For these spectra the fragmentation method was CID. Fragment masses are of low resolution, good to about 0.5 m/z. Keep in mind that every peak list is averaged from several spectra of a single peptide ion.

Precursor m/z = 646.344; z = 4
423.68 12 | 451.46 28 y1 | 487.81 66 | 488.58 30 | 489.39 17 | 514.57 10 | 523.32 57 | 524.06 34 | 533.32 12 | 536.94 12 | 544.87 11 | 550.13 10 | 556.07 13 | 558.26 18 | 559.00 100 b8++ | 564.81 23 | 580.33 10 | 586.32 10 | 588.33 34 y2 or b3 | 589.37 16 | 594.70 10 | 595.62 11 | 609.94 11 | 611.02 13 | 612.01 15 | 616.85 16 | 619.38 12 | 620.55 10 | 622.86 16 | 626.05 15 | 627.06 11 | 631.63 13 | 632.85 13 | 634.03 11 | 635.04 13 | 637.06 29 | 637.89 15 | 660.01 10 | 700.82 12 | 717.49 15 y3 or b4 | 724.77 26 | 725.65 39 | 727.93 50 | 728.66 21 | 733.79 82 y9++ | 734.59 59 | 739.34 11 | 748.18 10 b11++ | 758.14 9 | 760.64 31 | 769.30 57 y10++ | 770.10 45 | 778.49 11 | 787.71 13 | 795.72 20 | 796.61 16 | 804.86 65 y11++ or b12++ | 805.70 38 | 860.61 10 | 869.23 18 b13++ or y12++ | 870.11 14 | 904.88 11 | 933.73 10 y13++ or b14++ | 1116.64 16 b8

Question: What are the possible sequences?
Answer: [iTRAQ8plex]-ALVEQEAAYNTLEEEHK[iTRAQ8plex], probability 99%

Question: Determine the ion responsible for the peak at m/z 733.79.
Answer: For m/z 733.79, the assignment is y9++: the last 9 residues (YNTLEEEHK), charge 2+.

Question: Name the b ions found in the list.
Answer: b8 and b11.

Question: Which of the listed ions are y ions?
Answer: y1, y9 and y10.